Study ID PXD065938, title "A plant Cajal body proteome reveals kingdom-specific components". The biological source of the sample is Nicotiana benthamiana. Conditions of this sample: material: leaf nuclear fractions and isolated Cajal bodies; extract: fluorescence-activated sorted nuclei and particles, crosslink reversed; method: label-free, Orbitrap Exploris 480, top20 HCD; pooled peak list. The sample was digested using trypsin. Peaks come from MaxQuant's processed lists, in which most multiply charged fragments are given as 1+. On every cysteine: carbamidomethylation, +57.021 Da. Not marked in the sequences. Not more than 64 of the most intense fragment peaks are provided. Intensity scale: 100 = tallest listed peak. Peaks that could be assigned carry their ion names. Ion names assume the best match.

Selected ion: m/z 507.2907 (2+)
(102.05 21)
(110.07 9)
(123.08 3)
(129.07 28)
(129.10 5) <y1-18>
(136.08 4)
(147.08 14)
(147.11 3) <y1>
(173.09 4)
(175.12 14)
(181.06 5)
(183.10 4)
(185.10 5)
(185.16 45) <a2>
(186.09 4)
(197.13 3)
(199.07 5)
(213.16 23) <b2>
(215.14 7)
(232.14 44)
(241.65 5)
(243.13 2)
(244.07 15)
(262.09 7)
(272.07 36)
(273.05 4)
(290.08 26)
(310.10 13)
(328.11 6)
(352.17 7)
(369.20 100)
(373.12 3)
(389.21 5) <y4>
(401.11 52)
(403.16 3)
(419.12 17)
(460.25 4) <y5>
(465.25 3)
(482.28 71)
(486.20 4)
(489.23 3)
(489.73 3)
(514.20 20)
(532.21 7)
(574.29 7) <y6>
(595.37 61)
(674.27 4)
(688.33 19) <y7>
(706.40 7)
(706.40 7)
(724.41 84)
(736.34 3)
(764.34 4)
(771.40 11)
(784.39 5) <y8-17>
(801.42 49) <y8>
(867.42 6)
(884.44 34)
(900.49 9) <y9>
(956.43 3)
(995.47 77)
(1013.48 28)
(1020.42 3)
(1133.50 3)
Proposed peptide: IVLNNAGNAK, secure, 99%
Calculated mass: 1012.5665 Da | Precursor mass error: +0.3 ppm | Share of listed intensity explained: 16% | Bonds covered: 7 of 9 | Neutral mass: 1012.567 Da